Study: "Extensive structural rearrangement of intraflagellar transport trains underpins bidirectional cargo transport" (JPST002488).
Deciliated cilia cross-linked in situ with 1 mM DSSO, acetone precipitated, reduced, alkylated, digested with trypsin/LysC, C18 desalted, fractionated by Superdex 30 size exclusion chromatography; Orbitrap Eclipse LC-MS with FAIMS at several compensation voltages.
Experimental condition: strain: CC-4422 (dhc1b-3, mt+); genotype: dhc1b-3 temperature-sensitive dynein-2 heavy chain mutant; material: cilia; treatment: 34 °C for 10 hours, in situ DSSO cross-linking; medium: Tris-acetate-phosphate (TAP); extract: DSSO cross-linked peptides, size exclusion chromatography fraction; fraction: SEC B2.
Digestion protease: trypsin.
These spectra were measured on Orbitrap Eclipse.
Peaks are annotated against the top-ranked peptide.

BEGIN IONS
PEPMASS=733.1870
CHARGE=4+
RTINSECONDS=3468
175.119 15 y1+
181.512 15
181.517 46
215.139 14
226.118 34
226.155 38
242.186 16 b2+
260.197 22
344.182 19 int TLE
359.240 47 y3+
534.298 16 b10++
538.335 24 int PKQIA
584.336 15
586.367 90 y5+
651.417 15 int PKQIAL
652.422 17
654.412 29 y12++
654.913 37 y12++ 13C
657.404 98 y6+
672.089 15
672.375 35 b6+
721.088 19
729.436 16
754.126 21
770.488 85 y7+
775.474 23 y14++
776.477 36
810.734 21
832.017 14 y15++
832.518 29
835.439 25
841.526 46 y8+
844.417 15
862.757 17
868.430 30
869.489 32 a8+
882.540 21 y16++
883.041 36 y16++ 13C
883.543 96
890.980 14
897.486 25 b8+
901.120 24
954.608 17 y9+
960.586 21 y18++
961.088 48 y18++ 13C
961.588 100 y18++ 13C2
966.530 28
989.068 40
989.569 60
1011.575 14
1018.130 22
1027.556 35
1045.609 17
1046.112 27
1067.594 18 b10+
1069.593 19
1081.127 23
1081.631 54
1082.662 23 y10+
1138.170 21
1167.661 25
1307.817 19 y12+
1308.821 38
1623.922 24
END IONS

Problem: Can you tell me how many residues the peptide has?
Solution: Peptide length = 27 residues.

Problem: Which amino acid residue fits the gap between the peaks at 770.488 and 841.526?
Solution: Gap of 71.038 observed, consistent with residue mass 71.037 for alanine (A).

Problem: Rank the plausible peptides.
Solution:
  LKAVEMPQLGVTLEIPKQIALANIALR: near certain, 99%

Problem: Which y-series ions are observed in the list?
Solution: y1, y3, y5, y6, y7, y8, y9, y10, y12, y14, y15, y16 and y18.

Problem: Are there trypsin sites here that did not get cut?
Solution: The missed-cleavage count is 2, with no cut after K2 and K17.

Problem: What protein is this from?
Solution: IC97/Casc1 N-terminal domain-containing protein (CHLRE_14g631200v5, A0A2K3CYR5), residues 321 to 347 (other genes whose proteins hold it: 1).